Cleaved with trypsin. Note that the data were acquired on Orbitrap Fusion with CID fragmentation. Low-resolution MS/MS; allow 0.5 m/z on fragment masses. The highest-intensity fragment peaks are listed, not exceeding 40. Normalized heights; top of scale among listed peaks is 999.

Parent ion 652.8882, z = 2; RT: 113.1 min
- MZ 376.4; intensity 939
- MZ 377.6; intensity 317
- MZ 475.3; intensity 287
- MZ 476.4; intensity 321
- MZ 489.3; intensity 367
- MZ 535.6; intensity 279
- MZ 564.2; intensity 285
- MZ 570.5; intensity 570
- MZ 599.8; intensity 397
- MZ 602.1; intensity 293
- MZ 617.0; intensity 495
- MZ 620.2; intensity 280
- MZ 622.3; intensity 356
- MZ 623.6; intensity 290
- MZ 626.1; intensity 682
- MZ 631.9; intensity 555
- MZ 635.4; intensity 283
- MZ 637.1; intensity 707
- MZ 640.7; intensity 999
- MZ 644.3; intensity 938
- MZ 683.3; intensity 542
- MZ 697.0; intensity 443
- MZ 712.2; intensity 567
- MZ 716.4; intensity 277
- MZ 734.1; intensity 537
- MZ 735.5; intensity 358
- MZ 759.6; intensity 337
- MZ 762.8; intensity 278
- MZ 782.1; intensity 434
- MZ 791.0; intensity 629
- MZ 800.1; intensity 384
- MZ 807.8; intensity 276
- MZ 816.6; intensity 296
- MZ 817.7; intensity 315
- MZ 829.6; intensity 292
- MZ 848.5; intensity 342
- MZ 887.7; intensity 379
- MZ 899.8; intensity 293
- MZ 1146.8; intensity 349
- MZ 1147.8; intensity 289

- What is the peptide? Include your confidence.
  [TMT6plex]-NLLIFGWGR, 99%

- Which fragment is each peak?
  y4 (475.3), y5 +F (622.3), y6 +I (735.5), y7 +L (848.5), b3 +[TMT6plex]-NLL (570.5), b4 +I (683.3), b6 +FG (887.7), p-H2O++ (644.3)

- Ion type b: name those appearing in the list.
  b3, b4 and b6.